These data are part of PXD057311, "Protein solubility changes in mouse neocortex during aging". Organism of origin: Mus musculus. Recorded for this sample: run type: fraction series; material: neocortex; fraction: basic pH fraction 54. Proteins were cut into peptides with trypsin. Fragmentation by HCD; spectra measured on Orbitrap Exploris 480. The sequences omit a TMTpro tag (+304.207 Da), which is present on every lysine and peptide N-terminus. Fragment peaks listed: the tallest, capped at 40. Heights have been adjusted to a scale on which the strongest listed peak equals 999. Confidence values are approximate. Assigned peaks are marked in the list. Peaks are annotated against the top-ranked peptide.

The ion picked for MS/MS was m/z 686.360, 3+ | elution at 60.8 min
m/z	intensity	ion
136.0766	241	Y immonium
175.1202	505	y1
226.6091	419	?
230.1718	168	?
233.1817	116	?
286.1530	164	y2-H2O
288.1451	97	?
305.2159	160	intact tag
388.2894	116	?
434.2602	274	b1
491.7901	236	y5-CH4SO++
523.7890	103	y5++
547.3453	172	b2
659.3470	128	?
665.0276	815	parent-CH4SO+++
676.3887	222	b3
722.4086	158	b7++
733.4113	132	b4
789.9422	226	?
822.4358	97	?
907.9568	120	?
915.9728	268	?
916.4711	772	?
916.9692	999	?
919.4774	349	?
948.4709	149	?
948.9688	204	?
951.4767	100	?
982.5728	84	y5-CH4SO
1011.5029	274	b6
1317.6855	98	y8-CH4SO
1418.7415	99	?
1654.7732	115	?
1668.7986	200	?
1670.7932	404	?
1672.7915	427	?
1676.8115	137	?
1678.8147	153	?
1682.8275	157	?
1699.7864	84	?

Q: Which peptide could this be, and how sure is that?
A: ELEGYDKYM(ox)ER
Confidence in the match: 99%
Other contenders: none

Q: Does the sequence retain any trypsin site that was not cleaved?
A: 1, after K7.

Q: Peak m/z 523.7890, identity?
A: Ion: y5++. m/z: 523.7890. Corresponds to the last 5 residues (KYMER), charge 2+.